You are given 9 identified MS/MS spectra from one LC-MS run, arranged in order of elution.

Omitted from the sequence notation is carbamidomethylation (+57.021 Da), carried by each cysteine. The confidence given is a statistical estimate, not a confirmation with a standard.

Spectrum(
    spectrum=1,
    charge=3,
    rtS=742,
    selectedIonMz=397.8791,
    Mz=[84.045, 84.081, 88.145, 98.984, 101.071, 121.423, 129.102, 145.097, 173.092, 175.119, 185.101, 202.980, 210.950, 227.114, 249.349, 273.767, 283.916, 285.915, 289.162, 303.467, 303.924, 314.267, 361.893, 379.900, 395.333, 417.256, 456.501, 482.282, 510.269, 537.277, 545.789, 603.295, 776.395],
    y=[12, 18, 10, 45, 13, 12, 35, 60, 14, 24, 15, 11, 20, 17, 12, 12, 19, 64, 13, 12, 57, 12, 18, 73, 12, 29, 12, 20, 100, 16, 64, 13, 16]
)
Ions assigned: 175.119: y1, 289.162: y2, 417.256: y3, 776.395: y6, 510.269: y8++, 545.789: y9++, 173.092: b2, 537.277: y9-NH3++, 145.097: a2, 84.081: Imm-K-NH3
Proposed sequence: TASRPFDKNR 99%
Molecular formula: C50H82N18O16; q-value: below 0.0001; Protein's organism: Bacillus atrophaeus; Order not fixed by the main ion series: S3-R4, P5-D7

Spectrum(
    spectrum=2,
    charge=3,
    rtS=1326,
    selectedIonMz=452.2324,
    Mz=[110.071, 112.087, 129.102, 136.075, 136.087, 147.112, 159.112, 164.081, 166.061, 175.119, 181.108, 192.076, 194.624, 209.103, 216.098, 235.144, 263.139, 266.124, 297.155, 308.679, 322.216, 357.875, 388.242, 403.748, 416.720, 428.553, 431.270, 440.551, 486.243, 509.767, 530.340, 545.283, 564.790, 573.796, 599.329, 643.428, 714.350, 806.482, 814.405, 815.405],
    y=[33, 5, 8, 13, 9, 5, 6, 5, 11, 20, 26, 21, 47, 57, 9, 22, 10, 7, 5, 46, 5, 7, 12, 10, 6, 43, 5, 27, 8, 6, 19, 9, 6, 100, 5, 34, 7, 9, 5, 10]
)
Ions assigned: 175.119: y1, 388.242: y3, 194.624: y3++, 308.679: y5++, 416.720: y7++, 509.767: y9++, 545.283: y10++, 573.796: y11++, 428.553: y12+++, 209.103: b2, 266.124: b3, 486.243: y4-NH3, 599.329: y5-NH3, 714.350: y6-NH3, 815.405: y7-NH3, 564.790: y11-H2O++, 181.108: a2, 216.098: int GAS, 110.071: Imm-H, 112.087: Imm-R-NH3
Proposed sequence: AHGASVTDIDGRR 99%
Molecular formula: C54H91N21O20; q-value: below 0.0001; Protein's organism: Bacillus atrophaeus; Order not fixed by the main ion series: S5-V6, T7-D8, I9-D10, G11-R12

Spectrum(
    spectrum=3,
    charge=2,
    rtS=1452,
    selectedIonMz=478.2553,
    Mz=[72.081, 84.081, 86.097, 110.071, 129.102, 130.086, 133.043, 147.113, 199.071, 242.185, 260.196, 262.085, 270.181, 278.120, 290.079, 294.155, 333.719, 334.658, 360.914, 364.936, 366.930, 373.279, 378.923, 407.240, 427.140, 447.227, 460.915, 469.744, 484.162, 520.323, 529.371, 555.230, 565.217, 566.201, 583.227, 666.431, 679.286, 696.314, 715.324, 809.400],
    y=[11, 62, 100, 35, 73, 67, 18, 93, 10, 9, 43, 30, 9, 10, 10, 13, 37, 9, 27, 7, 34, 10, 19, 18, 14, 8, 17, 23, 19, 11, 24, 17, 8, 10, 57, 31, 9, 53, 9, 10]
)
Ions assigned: 147.113: y1, 260.196: y2, 373.279: y3, 529.371: y5, 666.431: y6, 333.719: y6++, 290.079: b2, 427.140: b3, 484.162: b4, 583.227: b5, 696.314: b6, 809.400: b7, 129.102: y1-H2O, 130.086: y1-NH3, 242.185: y2-H2O, 565.217: b5-H2O, 133.043: a1, 262.085: a2, 555.230: a5, 469.744: prec-NH3++, 270.181: int GVI, 294.155: int HGV, 407.240: int HGVI, 72.081: Imm-V, 84.081: Imm-K-NH3, 86.097: Imm-L/I, 110.071: Imm-H
Proposed sequence: CEHGVILK 99%
Molecular formula: C41H70N12O12S; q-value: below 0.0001; Protein's organism: Bacillus atrophaeus; Order not fixed by the main ion series: C1-E2

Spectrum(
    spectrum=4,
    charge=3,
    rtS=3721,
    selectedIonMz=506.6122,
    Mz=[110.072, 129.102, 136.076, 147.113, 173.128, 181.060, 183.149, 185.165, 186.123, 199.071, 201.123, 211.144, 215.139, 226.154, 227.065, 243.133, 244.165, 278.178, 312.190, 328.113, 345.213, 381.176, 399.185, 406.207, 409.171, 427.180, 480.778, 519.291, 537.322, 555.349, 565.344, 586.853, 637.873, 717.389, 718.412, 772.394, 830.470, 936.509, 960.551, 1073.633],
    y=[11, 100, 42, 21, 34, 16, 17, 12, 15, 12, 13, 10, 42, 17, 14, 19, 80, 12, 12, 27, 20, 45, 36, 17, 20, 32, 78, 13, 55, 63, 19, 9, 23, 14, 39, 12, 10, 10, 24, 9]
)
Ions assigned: 147.113: y1, 244.165: y2, 345.213: y3, 555.349: y5, 278.178: y5++, 718.412: y6, 960.551: y9, 480.778: y9++, 1073.633: y10, 537.322: y10++, 586.853: y11++, 129.102: y1-H2O, 226.154: y2-H2O, 227.065: b2-H2O, 328.113: b3-H2O, 427.180: b4-H2O, 173.128: int TV-CO, 183.149: int PI-CO, 186.123: int GK, 201.123: int TV, 211.144: int PI, 215.139: int IT, 312.190: int PIT, 406.207: int GGKY, 136.076: Imm-Y
Proposed sequence: EDTVIGGKYPITPK 99%
Molecular formula: C69H112N16O22; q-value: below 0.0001; Protein's organism: Bacillus atrophaeus; Order not fixed by the main ion series: E1-T3, G6-K8, P10-I11

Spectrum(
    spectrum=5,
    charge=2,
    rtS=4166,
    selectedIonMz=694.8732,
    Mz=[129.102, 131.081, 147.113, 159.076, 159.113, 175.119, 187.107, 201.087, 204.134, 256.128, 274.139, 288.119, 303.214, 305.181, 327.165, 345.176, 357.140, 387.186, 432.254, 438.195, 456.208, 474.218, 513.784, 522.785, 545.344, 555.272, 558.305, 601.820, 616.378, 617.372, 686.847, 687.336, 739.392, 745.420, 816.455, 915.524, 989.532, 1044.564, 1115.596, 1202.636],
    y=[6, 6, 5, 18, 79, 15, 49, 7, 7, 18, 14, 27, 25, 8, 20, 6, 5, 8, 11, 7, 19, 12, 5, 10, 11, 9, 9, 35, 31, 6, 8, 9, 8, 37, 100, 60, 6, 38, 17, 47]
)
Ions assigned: 175.119: y1, 303.214: y2, 432.254: y3, 545.344: y4, 616.378: y5, 745.420: y6, 816.455: y7, 915.524: y8, 1044.564: y9, 522.785: y9++, 1115.596: y10, 558.305: y10++, 1202.636: y11, 601.820: y11++, 187.107: b2, 274.139: b3, 345.176: b4, 474.218: b5, 513.784: y9-H2O++, 256.128: b3-H2O, 327.165: b4-H2O, 456.208: b5-H2O, 555.272: b6-H2O, 159.113: a2, 131.081: int SA-CO, 159.076: int SA, 201.087: int AE, 288.119: int SAE, 387.186: int VSAE
Proposed sequence: SVSAEVAEAIEKR 99%
Molecular formula: C58H101N17O22; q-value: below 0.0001; Protein's organism: Bacillus atrophaeus; Order not fixed by the main ion series: S1-V2

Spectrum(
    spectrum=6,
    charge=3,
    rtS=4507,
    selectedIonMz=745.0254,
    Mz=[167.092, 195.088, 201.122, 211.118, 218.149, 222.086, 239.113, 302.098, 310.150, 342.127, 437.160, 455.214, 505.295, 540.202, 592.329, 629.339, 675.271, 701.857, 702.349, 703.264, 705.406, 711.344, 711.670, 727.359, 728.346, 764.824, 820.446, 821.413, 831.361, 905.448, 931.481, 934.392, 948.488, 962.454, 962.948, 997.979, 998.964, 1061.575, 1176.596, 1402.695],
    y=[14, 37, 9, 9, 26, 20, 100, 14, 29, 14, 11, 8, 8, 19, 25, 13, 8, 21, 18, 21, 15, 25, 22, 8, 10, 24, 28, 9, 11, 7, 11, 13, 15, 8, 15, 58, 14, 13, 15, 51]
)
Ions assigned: 218.149: y2, 505.295: y5, 592.329: y6, 705.406: y7, 820.446: y8, 948.488: y9, 1061.575: y10, 1176.596: y11, 1402.695: y13, 701.857: y13++, 962.454: y17++, 997.979: y18++, 239.113: b2, 310.150: b3, 540.202: b5, 703.264: b6, 831.361: b7, 764.824: b13++, 201.122: y2-NH3, 931.481: y9-NH3, 211.118: a2, 675.271: a6, 302.098: int ADD, 342.127: int PED, 455.214: int PEDL, 962.948: y17++ iso1
Proposed sequence: THADDYKPEDLQDISSSIAK 99%
Molecular formula: C95H149N25O37; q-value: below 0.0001; Protein's organism: Bacillus atrophaeus; Order not fixed by the main ion series: T1-H2, P8-E9, S16-I18, A19-K20

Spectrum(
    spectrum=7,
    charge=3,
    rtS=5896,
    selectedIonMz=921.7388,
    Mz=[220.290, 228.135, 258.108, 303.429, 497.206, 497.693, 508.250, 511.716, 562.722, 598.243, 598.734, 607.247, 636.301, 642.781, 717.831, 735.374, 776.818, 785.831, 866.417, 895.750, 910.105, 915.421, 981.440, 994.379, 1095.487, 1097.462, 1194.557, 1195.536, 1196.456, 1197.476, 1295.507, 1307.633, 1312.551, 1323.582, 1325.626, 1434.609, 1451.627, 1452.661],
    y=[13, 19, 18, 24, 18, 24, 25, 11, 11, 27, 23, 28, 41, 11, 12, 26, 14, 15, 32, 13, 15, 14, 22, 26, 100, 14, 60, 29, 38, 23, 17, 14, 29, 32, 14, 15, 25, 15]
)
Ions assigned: 508.250: y4, 636.301: y5, 735.374: y6, 866.417: y7, 981.440: y8, 1095.487: y9, 1194.557: y10, 1323.582: y11, 607.247: b11++, 1312.551: b12, 1434.609: y12-NH3, 994.379: b9-NH3, 497.206: b9-H2O++, 497.693: b9-NH3++, 562.722: b10-H2O++, 1196.456: b11-NH3, 598.243: b11-H2O++, 598.734: b11-NH3++, 1295.507: b12-NH3, 776.818: b14-NH3++, 228.135: int VQ, 258.108: int QE
Proposed sequence: QAESSEHNQMAVQEVNDMVQFADR 90%
Molecular formula: C112H175N35O43S2; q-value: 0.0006; Protein's organism: Bacillus atrophaeus; Order not fixed by the main ion series: Q1-A11, F21-R24

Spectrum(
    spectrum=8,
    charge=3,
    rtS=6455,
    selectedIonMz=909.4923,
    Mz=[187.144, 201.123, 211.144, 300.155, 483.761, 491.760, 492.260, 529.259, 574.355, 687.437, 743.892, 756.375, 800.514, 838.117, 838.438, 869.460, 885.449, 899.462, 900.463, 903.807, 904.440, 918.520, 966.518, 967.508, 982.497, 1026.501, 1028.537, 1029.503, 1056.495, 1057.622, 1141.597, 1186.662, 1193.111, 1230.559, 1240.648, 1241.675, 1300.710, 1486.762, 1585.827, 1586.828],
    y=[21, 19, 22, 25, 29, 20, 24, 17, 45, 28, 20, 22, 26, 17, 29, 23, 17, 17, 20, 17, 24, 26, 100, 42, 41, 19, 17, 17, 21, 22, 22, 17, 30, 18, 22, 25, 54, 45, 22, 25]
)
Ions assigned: 574.355: y5, 687.437: y6, 800.514: y7, 1057.622: y9, 1186.662: y10, 1300.710: y11, 1486.762: y12, 743.892: y12++, 1585.827: y13, 899.462: b8, 1141.597: b10, 1240.648: b11, 187.144: a2, 903.807: prec-NH3+++, 300.155: int LGE, 1586.828: y13 iso1
Proposed sequence: LTKAEELNIEVWNEEQLLGELKK 90%
Molecular formula: C122H200N30O40; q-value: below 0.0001; Protein's organism: Bacillus atrophaeus; Order not fixed by the main ion series: L1-N8, I9-E10, E15-Q16, G19-K23

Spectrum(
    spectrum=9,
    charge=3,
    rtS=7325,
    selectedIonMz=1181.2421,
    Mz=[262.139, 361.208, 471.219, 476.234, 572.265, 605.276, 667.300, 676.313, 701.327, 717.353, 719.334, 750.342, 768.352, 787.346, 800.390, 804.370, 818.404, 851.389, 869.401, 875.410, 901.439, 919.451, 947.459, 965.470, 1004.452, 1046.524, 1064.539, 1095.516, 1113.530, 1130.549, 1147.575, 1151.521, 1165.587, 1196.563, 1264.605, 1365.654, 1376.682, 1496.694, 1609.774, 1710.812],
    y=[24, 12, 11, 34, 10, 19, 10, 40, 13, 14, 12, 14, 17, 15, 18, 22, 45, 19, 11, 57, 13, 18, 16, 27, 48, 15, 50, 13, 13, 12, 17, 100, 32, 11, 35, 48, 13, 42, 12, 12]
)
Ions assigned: 262.139: y2, 361.208: y3, 476.234: y4, 605.276: y5, 676.313: y6, 804.370: y7, 875.410: y8, 1004.452: y9, 1151.521: y10, 1264.605: y11, 1365.654: y12, 1496.694: y13, 1609.774: y14, 1710.812: y15, 717.353: b8, 818.404: b9, 965.470: b10, 1064.539: b11, 1165.587: b12, 1376.682: b14, 787.346: y7-NH3, 800.390: b9-H2O, 947.459: b10-H2O, 1046.524: b11-H2O, 1147.575: b12-H2O, 471.219: int PSASGA
Proposed sequence: FVPSASGATFVTPNPATGETLMTLFEAQAEDVDK 99%
Molecular formula: C157H241N37O54S; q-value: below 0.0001; Protein's organism: Bacillus atrophaeus; Order not fixed by the main ion series: F1-A8, P13-N14, P15-E19, D33-K34

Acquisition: Sample: Bacillus atrophaeus ATCC 9372. Recorded for this sample: strain: ATCC 9372; material: spores; extract: SDS-PAGE single band, trypsin digest. The proteins had been digested by trypsin. Tandem mass spectra were obtained on Q Exactive HF.